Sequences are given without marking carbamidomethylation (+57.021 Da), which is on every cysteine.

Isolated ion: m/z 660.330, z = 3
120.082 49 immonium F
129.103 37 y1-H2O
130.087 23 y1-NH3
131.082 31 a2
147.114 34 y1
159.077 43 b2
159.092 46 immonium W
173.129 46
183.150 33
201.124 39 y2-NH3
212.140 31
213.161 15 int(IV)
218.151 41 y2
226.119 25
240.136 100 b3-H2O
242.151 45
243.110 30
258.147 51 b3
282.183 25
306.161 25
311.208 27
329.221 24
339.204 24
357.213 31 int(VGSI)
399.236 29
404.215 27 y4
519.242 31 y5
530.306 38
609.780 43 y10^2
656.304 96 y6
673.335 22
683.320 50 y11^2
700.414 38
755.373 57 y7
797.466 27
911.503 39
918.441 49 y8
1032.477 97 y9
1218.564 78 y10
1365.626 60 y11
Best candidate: GTVGSIVFWNYVHDGEAK [0.99]
Mods: none
Calculated monoisotopic mass: 1977.9585 Da
Explained intensity: 68%
Backbone bonds with an ion: 12 of 17
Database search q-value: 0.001
Order not fixed by the main ion series: G1-T2, G4-V7, G15-E16

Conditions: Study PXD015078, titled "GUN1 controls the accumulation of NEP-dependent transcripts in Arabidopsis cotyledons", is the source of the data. Source species: Arabidopsis thaliana. The sample: strain: Col-0; genotype: wild type; material: seedlings (cotyledons); treatment: lincomycin; time: 6 days after sowing; extract: soluble protein fraction. Proteolytic enzyme: trypsin. The mass spectrometer used for acquisition was Q Exactive.